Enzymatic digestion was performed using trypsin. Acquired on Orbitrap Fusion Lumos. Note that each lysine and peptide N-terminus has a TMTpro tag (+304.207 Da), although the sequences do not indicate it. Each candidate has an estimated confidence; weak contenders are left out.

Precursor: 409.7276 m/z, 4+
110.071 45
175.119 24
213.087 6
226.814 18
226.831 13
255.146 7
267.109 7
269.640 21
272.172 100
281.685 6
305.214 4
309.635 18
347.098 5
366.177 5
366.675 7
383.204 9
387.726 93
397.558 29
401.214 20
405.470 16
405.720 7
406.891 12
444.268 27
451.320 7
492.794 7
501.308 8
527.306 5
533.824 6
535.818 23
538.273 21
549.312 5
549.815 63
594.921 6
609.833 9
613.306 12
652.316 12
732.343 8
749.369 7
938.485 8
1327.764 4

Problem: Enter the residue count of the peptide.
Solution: Residues: 11.

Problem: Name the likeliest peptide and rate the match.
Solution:
  TRPDLPNHEPR (prob. 99%)

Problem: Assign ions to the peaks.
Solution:
272.172 y(2)
387.726 b(4)++
549.815 b(7)++
110.071 H immonium
444.268 b(5)++
175.119 y(1)
269.640 y(4)++
538.273 y(4)
401.214 y(3)
405.470 prec-NH3++++
652.316 y(5)
383.204 y(3)-H2O
609.833 b(8)-NH3++
732.343 y(6)-NH3
366.675 y(6)-NH3++
492.794 b(6)++
267.109 int. HE
255.146 y(2)-NH3
405.720 prec-NH3++++ iso1
749.369 y(6)
213.087 int. PD
281.685 b(2)++
305.214 whole tag